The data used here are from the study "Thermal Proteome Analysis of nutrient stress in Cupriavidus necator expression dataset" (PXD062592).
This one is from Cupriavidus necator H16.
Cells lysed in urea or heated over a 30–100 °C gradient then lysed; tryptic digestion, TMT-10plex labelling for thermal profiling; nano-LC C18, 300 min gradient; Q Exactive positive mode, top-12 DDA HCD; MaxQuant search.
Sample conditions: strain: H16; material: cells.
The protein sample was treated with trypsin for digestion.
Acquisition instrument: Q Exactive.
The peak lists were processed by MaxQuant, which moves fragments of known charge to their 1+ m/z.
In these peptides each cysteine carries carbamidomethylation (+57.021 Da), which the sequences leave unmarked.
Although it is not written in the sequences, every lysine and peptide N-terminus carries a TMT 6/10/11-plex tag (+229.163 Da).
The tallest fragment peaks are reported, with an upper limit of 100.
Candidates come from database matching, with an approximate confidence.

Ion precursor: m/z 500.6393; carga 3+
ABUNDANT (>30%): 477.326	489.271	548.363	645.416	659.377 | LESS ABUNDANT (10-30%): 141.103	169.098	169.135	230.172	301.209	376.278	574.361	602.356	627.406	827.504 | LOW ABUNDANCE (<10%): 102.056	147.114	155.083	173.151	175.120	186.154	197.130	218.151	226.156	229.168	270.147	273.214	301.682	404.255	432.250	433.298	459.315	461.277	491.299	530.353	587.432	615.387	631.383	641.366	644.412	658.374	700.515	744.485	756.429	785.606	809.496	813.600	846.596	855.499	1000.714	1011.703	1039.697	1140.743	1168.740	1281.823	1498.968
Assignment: AMGIGPVPATK 0.99
Modifications: only the fixed ones | Formula: C62[13C]8H120N14[15N]2O17S | Calculated mass: 1498.8947 Da | Precursor mass error: +0.9 ppm | Explained intensity: 87% | Backbone bonds with an ion: 10 of 10 | Precursor neutral mass: 1498.896 Da | Residues whose order the peaks leave open: none
Assignments: int. PA-CO = 141.103; int. GP = 155.083; int. PA = 169.098; int. PV-CO = 169.135; int. PV = 197.130; whole tag = 230.172; int. PAT = 270.147; a1 = 273.214; b1 = 301.209; y1 = 376.278; a2 = 404.255; b2 = 432.250; y2-H2O = 459.315; a3 = 461.277; y2 = 477.326; b3 = 489.271; y3-H2O = 530.353; y3 = 548.363; a4 = 574.361; b4 = 602.356; y4-H2O = 627.406; a5 = 631.383; b5-H2O = 641.366; y4 = 645.416; b5 = 659.377; y5 = 744.485; b6 = 756.429; a7 = 827.504; b7 = 855.499